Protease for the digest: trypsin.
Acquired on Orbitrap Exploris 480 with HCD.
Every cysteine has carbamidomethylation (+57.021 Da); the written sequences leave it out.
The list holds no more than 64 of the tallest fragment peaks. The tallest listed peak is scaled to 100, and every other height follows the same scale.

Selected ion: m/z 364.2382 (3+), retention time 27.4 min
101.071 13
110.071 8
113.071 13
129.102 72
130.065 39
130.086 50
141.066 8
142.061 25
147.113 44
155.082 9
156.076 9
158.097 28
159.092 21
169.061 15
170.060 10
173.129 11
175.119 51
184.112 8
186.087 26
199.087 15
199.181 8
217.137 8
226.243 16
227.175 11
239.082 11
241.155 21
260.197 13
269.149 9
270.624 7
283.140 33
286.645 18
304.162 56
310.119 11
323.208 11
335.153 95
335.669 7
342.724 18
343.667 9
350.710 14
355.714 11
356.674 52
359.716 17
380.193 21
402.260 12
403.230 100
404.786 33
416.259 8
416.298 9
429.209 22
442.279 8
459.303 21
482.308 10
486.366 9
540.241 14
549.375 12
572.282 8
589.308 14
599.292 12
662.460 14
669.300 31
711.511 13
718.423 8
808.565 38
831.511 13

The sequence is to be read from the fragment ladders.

The precursor at m/z 364.2382 with charge 3+ has a neutral mass of 1089.693 Da.

Starting from water plus a proton (19.018), the y series reads from the C-terminus:
y1 147.113: +128.095 = K
y2 260.197: +113.084 = L/I
y4 486.366: +226.169 = maybe L/I + L/I
y6 711.511: +225.145 = possibly K + P
y7 808.565: +97.054 = P
Delta (MH+ - last y): 282.14 = a stretch that the mass alone does not identify

b series | from N-terminus | start H+ (1.007):
b2 155.082: +154.075 = possibly G + P
b3 283.140: +128.058 = Q
b4 380.193: +97.053 = P
b(n) 718.423: +338.230 = a stretch that the mass alone does not identify
b(n) 831.511: +113.088 = L/I
From the final b ion to the full peptide (MH+, water subtracted): 241.18 = possibly K + L/I

Given the precursor mass, the b ion at 718.423 and the y ion at 486.366 break bonds that are 113.08 apart: L/I

That gives <gap 154.075>QP<gap 225.145>LLLK; these steps do not settle the rest. Any L could be I.

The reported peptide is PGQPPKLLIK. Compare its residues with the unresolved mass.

PG weighs 154.074, for the gap of 154.075.
PK weighs 225.148, for the gap of 225.145.
Calculated mass 1089.691 Da; observed 1089.693 Da.

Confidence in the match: 99%
Assigned peaks: y1-18 = 129.102, y1-17 = 130.086, y1 = 147.113, y7 = 808.565, b3 = 283.140, y7(2+) = 404.786, b4 = 380.193, b7(2+) = 359.716, PPKLLI internal = 662.460, b7-18(2+) = 350.710, y2 = 260.197, imm(Q) = 101.071, b8 = 831.511, y6 = 711.511, PPKLL internal = 549.375, PPK internal = 323.208, y4 = 486.366, b2 = 155.082, b8(2+) = 416.259, b7 = 718.423